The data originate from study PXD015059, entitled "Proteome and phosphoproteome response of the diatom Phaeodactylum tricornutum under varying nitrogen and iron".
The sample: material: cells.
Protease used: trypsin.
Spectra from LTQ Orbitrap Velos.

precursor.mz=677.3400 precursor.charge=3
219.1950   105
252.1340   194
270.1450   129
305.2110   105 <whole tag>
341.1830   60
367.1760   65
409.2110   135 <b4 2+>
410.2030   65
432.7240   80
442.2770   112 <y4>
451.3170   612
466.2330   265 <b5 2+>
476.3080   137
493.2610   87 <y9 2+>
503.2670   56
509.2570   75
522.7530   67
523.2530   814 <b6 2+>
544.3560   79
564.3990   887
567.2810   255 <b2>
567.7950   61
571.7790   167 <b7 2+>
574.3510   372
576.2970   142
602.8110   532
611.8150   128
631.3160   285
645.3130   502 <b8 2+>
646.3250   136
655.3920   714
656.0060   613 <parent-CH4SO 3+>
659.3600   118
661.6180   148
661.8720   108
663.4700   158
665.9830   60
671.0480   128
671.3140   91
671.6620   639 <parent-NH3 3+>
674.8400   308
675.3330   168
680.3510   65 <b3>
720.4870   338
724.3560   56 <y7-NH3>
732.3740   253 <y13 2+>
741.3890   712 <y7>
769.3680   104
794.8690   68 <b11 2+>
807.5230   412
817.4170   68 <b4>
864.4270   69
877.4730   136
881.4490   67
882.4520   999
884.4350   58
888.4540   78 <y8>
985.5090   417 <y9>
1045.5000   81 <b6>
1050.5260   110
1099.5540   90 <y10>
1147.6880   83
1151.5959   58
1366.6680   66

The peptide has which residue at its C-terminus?
Arginine (R)

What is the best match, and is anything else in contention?
[+304.2054]-M[+15.9949]DLHNNPFPSDAVPR
Probability correct: 0.99
Lower-ranked matches: none